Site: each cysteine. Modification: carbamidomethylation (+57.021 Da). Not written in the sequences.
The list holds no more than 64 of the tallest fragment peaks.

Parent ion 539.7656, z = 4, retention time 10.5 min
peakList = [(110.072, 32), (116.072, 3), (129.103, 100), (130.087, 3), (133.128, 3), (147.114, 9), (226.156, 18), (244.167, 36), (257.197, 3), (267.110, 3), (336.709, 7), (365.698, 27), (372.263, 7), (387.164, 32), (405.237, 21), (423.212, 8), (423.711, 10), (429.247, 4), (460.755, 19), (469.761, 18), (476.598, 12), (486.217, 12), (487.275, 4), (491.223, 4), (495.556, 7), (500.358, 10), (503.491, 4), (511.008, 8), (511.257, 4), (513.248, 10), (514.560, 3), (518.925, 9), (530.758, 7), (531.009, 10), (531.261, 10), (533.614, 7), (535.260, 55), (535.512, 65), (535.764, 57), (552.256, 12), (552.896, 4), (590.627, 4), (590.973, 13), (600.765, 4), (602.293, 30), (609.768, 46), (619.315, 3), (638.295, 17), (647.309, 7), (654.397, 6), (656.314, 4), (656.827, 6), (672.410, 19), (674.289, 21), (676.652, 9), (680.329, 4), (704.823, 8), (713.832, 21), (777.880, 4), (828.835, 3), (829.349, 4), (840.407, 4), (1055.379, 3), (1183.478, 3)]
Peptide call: DRDSKKDEEDEHGDKKPK, 99%
PTMs: none; Calculated monoisotopic mass: 2155.0142 Da; Error: +8.9 ppm; Intensity explained: 84%; Source protein: Probable ATP-dependent RNA helicase DDX23 (DDX23, Q9BUQ8); Residues: 121-138; Species: Homo sapiens; Order not shown by the fragments: R2-D3, S4-K5
Assignments:
mz,ion
110.072,Imm-H
129.103,y1-H2O
130.087,y1-NH3
147.114,y1
226.156,y2-H2O
244.167,y2
257.197,internal KK
267.110,internal EH
336.709,y6++
365.698,b6++
372.263,y3
387.164,b3
405.237,y7++
423.212,b7++
429.247,internal GDKK
460.755,y8-H2O++
469.761,y8++
495.556,b12+++
500.358,y4
511.008,y17++++
511.257,y17++++ iso1
514.560,b13+++
518.925,y13+++
535.260,prec-H2O++++
535.512,prec-NH3++++
535.764,prec-NH3++++ iso1
552.256,b9++
552.896,b14+++
590.627,y15+++
600.765,b10-H2O++
602.293,b5
609.768,b10++
638.295,b16+++
647.309,y11-H2O++
654.397,y6-H2O
656.314,y11++
672.410,y6
674.289,b11++
704.823,y12-H2O++
713.832,y12++
777.880,y13++
828.835,b14++

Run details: Sample origin: Homo sapiens. Sample details: extract: whole proteome; method: triplex SILAC (light/medium/heavy), basic reversed-phase fractionation, Q Exactive; silac mix: light DMSO, medium lenalidomide 1 uM, heavy lenalidomide 10 uM; fraction: A. Peptides were generated by digestion with trypsin. Fragmentation was done with HCD.